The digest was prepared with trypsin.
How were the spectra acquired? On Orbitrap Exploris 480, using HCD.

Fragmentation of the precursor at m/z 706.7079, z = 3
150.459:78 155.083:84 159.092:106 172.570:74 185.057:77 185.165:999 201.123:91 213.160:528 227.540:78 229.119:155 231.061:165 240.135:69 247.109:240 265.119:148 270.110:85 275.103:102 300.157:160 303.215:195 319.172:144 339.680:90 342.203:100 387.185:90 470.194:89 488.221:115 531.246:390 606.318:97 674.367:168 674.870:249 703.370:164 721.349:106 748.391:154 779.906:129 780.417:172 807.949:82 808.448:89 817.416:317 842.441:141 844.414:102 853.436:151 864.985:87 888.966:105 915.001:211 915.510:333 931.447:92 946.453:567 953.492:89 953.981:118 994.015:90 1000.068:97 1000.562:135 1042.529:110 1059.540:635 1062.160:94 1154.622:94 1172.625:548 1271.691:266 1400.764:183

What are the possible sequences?
1) IVEAFGTEVLLENGDIDRK [99%]

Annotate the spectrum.
303.22 y2
703.37 y6
817.42 y7
946.45 y8
1059.54 y9
1172.63 y10
1271.69 y11
1400.76 y12
779.91 y14(2+)
853.44 y15(2+)
888.97 y16(2+)
953.49 y17(2+)
213.16 b2
342.20 b3
1042.53 y9-NH3
1154.62 y10-H2O
994.02 y18-H2O(2+)
185.17 a2
201.12 internal-VE-CO
229.12 internal-VE
300.16 internal-VEA
387.19 internal-GTEV

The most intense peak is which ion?
m/z 185.165 corresponds to a2, i.e. the first 2 residues (IV), charge 1+, minus CO.

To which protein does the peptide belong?
Dephospho-CoA kinase domain-containing protein (Dcakd, Q8BHC4), residues 49 to 67.

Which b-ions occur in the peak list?
b2 and b3.

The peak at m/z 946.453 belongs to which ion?
That's y8 at m/z 946.453, in other words the last 8 residues (ENGDIDRK), charge 1+.